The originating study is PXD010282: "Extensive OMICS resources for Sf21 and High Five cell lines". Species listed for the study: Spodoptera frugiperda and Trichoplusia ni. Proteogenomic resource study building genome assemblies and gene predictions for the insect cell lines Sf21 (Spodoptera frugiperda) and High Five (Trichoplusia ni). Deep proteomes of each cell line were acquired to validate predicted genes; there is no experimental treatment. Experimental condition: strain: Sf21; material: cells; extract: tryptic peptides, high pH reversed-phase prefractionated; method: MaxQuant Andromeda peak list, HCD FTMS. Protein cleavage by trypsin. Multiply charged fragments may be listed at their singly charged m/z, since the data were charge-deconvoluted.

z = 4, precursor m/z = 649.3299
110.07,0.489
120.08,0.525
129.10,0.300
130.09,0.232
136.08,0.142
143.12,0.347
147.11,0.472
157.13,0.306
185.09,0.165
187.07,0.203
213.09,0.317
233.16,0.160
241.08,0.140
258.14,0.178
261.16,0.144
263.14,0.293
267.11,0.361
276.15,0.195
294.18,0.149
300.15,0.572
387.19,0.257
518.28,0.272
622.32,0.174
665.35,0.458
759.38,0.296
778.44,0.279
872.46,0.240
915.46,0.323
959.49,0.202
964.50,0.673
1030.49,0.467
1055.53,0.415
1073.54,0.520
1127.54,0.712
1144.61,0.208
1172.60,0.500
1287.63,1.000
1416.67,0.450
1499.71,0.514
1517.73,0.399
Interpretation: HELIEHLSNVDETLGELFLEEK
Confidence: 0.99
Modifications: none; Formula: C115H180N28O40; Backbone bonds with an ion: 16 of 21; Residues whose order the peaks leave open: H1-E2, L3-E5, G15-E16, L19-E20
Explained peaks: H immonium at 110.07 | F immonium at 120.08 | y1-H2O at 129.10 | y1-NH3 at 130.09 | y1 at 147.11 | internal GE at 187.07 | internal LF-CO at 233.16 | y2-H2O at 258.14 | internal LF at 261.16 | b2 at 267.11 | y2 at 276.15 | internal LGE at 300.15 | y3-H2O at 387.19 | y4 at 518.28 | b5 at 622.32 | y5 at 665.35 | b6 at 759.38 | y6 at 778.44 | b7 at 872.46 | b8 at 959.49 | y8 at 964.50 | b9-H2O at 1055.53 | b9 at 1073.54 | a10 at 1144.61 | b10 at 1172.60 | b11 at 1287.63 | b12 at 1416.67 | b13-H2O at 1499.71 | b13 at 1517.73